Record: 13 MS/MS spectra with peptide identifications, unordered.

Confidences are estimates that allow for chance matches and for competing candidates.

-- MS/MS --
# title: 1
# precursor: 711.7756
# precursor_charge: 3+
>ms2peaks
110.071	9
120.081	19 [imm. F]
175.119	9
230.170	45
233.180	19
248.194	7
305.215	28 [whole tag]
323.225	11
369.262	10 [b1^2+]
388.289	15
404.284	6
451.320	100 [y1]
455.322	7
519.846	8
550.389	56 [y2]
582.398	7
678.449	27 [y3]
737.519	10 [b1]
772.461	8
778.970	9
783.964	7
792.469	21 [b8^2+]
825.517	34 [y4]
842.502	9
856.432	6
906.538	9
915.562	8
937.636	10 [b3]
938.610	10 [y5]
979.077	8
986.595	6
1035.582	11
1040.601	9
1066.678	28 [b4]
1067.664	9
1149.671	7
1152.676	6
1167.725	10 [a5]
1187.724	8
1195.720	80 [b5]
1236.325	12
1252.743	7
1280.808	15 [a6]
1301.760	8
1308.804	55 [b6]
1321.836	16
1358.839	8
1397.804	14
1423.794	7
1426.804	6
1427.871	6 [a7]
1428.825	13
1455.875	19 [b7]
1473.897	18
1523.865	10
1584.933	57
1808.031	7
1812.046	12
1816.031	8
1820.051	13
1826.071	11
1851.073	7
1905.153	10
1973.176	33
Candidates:
* (+304.21)-K(+304.21)SLEELFQVK(+304.21) [99%]
Mass error: +1.1 ppm
Explained intensity: 50%
Bond coverage: 8 of 9
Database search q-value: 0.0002
Neutral mass: 2132.305 Da

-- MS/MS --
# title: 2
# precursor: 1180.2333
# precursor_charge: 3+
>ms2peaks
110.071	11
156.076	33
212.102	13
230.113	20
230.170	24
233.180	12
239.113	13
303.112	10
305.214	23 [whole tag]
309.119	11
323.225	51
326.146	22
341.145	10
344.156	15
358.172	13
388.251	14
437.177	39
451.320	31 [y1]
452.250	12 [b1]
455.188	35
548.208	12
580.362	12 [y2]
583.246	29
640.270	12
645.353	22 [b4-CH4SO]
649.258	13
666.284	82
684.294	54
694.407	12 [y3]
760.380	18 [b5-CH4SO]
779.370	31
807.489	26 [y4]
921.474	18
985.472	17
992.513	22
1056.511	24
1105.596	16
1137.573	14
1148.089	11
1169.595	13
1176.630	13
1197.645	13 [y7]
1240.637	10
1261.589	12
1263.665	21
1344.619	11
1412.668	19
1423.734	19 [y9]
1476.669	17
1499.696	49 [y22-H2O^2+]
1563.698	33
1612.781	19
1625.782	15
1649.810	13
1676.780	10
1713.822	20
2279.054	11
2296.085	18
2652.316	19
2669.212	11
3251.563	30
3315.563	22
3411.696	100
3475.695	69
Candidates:
* (+304.21)-M(+15.99)AADDVEEYM(+15.99)IERPEPEFQDLNEK(+304.21) [90%]
Mass error: +0.1 ppm
Explained intensity: 16%
Bond coverage: 7 of 23
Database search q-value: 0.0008
Neutral mass: 3537.678 Da

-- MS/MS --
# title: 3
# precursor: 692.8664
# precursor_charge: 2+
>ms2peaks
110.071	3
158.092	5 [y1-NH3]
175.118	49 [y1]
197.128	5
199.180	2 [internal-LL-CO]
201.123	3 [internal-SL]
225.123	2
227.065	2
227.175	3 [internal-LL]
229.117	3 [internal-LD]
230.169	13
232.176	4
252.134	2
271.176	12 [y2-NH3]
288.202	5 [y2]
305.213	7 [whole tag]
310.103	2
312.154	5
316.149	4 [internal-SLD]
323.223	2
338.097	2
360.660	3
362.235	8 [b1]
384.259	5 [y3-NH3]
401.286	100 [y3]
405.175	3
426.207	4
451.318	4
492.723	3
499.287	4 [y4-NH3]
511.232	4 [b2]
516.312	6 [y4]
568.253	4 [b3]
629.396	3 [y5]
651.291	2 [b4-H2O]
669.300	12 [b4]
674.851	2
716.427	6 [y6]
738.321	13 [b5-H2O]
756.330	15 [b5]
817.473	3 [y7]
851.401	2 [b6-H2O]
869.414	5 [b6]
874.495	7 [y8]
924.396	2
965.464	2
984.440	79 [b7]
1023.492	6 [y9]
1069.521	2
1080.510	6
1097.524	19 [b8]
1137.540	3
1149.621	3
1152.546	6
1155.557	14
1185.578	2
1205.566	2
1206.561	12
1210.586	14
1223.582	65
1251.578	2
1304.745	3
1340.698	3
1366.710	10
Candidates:
* [+304.2071]-GC[+45.9877]GTSLDLLR [90%]
Neutral mass: 1383.718 Da

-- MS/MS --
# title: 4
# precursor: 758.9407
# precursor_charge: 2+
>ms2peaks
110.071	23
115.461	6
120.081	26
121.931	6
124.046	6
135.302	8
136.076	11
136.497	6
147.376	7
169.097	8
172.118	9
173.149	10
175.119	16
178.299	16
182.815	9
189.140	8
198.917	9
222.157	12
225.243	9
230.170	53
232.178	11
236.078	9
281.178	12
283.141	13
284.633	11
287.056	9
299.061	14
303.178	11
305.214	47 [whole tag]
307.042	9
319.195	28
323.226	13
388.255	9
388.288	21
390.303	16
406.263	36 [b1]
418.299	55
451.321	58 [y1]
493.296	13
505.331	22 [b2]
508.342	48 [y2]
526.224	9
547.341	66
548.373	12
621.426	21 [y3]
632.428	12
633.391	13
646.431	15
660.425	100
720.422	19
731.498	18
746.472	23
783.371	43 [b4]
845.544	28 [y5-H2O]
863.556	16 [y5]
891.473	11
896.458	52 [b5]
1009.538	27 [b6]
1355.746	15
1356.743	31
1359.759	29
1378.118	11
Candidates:
* [+304.2071]-TVC[+45.9877]ELLGK[+304.2071] [90%]
Neutral mass: 1515.867 Da

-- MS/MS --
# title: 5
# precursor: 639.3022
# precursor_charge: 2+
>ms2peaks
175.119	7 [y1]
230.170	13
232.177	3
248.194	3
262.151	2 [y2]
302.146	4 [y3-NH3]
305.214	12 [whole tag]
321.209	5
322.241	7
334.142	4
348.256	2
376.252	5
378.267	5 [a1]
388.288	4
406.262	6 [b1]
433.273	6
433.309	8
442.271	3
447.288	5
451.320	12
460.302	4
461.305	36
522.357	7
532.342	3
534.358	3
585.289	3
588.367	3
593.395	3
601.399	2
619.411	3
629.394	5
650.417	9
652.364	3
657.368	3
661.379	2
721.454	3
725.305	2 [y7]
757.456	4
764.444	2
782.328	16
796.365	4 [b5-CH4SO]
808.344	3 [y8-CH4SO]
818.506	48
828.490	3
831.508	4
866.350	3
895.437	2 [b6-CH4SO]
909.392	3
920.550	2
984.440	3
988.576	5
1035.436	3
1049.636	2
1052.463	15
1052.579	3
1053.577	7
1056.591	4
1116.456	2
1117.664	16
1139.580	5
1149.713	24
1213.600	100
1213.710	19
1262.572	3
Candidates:
* [+304.2071]-TM[+15.9949]ASC[+45.9877]VGSR [90%]
Neutral mass: 1276.590 Da

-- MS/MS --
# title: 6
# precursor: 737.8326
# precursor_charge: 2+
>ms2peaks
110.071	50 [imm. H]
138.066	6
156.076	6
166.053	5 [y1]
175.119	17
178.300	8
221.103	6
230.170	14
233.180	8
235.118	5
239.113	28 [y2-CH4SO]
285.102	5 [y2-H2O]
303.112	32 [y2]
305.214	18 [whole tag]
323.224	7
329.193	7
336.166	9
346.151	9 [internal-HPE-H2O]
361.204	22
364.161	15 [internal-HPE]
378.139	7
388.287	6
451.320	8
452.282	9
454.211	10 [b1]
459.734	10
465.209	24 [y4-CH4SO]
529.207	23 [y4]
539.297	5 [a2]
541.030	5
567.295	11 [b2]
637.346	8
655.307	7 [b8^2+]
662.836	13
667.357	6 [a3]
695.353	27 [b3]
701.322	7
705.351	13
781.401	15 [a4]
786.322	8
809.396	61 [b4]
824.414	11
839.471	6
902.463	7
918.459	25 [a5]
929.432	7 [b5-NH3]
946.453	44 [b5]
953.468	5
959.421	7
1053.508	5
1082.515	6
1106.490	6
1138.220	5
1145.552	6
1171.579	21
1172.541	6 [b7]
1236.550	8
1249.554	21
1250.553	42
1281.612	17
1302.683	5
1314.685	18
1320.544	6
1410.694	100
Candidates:
* [+304.2071]-C[+45.9877]LQNHPEHM[+15.9949] [90%]
Neutral mass: 1473.651 Da

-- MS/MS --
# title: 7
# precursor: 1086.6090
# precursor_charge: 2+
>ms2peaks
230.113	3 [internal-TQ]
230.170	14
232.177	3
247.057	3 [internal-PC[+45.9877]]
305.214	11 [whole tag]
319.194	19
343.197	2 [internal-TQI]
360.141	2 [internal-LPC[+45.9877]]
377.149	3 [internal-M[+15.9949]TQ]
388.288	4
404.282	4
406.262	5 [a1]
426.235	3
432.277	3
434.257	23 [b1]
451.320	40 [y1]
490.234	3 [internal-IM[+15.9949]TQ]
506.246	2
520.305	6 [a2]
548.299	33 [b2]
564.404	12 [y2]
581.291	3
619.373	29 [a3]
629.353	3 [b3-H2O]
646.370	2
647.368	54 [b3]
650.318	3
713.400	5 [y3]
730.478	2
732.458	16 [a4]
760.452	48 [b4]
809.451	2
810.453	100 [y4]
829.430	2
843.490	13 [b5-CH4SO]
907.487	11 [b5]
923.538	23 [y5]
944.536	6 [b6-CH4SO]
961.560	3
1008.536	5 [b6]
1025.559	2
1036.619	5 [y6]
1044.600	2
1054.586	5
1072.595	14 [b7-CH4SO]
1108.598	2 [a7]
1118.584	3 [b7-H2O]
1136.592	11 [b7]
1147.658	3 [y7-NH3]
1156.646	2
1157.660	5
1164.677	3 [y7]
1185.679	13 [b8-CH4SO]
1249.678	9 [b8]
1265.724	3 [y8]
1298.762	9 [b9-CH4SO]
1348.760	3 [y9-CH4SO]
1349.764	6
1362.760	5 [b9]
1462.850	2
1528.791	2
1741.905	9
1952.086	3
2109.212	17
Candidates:
* [+304.2071]-ENVIM[+15.9949]TQILPC[+45.9877]IK[+304.2071] [90%]
Neutral mass: 2171.203 Da

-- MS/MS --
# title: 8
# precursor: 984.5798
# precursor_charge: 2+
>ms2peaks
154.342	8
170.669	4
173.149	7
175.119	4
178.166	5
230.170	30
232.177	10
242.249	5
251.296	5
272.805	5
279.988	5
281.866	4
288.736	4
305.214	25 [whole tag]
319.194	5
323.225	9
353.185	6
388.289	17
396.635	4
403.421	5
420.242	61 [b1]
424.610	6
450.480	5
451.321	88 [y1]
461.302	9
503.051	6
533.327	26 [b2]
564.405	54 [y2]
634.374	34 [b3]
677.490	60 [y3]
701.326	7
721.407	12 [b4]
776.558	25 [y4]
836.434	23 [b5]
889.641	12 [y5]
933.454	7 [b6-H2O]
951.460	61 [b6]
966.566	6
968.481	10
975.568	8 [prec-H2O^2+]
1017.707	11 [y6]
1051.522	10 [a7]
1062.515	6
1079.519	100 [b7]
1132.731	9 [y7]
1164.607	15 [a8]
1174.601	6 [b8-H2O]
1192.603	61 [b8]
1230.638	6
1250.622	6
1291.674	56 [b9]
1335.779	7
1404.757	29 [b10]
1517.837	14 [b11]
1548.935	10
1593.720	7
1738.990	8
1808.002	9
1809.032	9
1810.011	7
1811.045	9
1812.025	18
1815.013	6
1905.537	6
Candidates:
* (+304.21)-DLTSDDQIVLLK(+304.21) [99%]
Mass error: +0.7 ppm
Explained intensity: 73%
Bond coverage: 11 of 11
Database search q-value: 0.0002
Neutral mass: 1967.145 Da

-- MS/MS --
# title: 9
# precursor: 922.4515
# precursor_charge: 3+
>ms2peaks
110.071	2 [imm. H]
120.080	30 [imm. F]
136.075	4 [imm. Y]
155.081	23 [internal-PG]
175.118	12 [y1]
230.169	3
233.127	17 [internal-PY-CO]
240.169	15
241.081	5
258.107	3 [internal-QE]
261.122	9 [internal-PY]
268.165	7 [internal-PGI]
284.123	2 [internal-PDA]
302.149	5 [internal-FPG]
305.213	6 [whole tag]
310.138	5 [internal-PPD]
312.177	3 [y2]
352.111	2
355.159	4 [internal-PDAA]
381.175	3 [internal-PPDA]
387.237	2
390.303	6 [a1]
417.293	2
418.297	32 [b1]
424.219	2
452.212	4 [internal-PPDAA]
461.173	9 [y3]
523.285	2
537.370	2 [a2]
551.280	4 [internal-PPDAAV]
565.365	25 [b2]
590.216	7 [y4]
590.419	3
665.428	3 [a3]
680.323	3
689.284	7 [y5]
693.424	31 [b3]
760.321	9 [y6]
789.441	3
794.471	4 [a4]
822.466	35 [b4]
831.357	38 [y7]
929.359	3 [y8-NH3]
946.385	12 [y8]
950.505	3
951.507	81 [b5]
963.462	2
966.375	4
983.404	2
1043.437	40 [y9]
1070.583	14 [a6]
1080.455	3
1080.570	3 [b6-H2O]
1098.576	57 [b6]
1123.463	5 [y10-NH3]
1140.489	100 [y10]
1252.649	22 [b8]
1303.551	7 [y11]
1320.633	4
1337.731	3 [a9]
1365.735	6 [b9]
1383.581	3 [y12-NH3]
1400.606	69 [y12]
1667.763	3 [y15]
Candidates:
* [+304.2071]-LFQEEFPGIPYPPDAAVEC[+45.9877]HR [90%]
Neutral mass: 2764.333 Da

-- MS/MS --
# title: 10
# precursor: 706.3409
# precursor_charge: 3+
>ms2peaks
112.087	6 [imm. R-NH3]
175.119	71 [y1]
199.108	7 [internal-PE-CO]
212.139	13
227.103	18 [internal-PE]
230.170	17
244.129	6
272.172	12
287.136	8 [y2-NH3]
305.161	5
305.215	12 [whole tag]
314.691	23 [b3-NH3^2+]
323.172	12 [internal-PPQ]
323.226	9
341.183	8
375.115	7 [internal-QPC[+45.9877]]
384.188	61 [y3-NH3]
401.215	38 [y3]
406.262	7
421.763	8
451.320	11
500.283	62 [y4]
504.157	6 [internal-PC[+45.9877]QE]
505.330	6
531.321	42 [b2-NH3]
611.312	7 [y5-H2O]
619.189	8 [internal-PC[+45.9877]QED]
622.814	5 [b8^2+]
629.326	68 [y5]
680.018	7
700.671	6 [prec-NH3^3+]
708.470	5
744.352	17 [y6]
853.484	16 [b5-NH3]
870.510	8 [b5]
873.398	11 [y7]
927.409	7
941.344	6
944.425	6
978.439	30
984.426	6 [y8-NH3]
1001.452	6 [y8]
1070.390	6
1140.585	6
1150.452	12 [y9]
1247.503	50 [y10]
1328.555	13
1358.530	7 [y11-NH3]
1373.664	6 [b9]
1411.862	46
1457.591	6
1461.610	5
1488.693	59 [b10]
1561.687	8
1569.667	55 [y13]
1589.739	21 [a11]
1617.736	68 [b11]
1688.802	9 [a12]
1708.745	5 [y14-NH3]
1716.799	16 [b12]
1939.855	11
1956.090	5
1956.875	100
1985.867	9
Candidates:
* [+304.2071]-SRPPQPC[+45.9877]QEDEVPER [90%]
Neutral mass: 2116.001 Da

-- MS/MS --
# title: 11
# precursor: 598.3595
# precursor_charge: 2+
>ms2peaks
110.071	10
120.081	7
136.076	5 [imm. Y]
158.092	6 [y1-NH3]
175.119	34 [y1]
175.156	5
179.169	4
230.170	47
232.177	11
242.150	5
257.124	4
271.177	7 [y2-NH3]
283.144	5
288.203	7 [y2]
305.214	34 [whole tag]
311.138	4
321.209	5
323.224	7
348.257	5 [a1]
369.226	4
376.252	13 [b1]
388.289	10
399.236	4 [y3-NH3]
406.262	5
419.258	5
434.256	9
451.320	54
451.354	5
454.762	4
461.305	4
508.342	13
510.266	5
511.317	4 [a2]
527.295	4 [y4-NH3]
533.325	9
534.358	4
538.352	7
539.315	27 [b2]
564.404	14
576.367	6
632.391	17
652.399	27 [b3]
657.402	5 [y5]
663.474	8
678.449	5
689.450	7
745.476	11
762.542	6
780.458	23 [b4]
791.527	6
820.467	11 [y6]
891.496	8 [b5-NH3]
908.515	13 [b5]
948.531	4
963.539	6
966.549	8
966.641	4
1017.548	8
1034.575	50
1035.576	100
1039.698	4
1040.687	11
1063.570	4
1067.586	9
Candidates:
* (+304.21)-AYLQQLR [99%]
Mass error: -0.1 ppm
Explained intensity: 31%
Bond coverage: 6 of 6
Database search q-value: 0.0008
Neutral mass: 1194.704 Da

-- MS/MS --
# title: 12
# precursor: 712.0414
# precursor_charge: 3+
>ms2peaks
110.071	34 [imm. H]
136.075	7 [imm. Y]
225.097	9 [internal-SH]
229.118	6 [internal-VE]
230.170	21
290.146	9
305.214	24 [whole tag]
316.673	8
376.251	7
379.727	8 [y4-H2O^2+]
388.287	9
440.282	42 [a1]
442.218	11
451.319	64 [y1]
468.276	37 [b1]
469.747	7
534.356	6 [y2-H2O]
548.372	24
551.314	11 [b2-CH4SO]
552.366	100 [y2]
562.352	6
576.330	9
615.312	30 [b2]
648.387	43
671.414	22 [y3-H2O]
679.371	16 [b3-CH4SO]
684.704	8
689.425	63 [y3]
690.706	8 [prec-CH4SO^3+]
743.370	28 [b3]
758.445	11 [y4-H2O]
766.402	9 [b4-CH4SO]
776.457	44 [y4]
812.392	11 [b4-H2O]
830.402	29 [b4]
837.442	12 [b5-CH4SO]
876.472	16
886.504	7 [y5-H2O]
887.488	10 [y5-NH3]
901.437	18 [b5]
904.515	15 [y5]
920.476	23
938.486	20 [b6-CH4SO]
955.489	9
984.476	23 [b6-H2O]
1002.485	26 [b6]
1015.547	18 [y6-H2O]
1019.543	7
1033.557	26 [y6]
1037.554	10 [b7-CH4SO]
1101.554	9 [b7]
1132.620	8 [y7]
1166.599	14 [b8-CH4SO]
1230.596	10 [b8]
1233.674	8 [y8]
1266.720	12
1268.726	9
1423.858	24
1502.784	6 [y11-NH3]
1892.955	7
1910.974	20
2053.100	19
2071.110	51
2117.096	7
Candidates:
* (+304.21)-YM(+15.99)QSATVEQSHTK(+304.21) [99%]
Mass error: +0.1 ppm
Explained intensity: 70%
Bond coverage: 12 of 12
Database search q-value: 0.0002
Neutral mass: 2133.102 Da

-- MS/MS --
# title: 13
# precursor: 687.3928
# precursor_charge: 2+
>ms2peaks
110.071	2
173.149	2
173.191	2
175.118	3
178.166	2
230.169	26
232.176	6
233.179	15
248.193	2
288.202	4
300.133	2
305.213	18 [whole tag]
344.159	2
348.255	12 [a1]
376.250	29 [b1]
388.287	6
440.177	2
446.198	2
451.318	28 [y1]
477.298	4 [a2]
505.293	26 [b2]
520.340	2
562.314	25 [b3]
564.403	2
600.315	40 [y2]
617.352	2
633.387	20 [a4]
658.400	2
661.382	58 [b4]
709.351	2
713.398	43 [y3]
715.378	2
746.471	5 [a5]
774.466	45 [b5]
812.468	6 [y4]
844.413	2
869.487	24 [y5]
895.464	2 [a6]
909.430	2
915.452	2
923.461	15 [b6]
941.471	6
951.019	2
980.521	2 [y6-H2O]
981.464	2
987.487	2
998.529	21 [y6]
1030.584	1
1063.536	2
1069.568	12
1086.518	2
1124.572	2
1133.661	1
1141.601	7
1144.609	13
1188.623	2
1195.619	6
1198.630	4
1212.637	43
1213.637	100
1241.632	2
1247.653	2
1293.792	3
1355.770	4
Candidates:
* [+304.2071]-AEGVIC[+45.9877]K[+304.2071] [90%]
Neutral mass: 1372.771 Da

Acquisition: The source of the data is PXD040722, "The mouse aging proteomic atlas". Sample source (organism): Mus musculus. Digestion protease: trypsin. Data were collected on Orbitrap Fusion Lumos.